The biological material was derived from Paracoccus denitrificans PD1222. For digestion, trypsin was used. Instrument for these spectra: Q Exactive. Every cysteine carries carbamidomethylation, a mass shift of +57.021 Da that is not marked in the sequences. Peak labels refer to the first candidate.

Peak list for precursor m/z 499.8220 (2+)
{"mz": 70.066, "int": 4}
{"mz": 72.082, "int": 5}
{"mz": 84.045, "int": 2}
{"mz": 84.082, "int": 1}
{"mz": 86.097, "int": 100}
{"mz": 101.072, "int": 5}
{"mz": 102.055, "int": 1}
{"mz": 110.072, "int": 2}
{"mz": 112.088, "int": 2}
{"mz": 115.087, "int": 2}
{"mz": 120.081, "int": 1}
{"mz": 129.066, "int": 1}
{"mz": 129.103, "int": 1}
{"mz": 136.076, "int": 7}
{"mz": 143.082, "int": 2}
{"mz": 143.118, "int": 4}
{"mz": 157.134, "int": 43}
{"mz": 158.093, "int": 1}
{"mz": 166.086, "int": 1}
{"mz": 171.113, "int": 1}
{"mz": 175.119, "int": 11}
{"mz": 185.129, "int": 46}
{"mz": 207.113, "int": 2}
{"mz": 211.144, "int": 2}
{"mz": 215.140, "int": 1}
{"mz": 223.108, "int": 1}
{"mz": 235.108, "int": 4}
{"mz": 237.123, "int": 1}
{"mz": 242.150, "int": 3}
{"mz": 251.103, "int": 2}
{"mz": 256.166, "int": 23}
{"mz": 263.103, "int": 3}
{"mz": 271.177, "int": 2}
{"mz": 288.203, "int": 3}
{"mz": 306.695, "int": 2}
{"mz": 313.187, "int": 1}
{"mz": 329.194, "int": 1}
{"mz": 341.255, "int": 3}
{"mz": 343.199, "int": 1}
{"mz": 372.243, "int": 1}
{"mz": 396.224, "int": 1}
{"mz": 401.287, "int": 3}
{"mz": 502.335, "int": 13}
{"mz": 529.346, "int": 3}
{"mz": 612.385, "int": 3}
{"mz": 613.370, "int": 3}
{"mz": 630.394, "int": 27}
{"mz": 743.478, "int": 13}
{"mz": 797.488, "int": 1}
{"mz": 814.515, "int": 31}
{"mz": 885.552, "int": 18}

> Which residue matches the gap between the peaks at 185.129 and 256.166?
Difference 71.037, in line with alanine (A) (residue mass 71.037).

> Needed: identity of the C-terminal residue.
R = arginine.

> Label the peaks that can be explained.
y1 175.119
y2 288.203
y3 401.287
y4 502.335
y5 630.394
y6 743.478
y6^2 372.243
y7 814.515
y8 885.552
b2 185.129
b3 256.166
y1-NH3 158.093
y2-NH3 271.177
y5-H2O 612.385
y5-NH3 613.370
y5-H2O^2 306.695
y7-NH3 797.488
a2 157.134
internal AA-CO 115.087
internal AA 143.082
internal TI 215.140
internal IQ 242.150
internal AIQ 313.187
internal IQT 343.199
Q-NH3 immonium 84.045
L/I immonium 86.097
Q immonium 101.072
R-NH3 immonium 112.088

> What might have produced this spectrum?
IAAIQTILR, 99%

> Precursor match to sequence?
Error +1.0 ppm vs. calculated m/z 499.8215.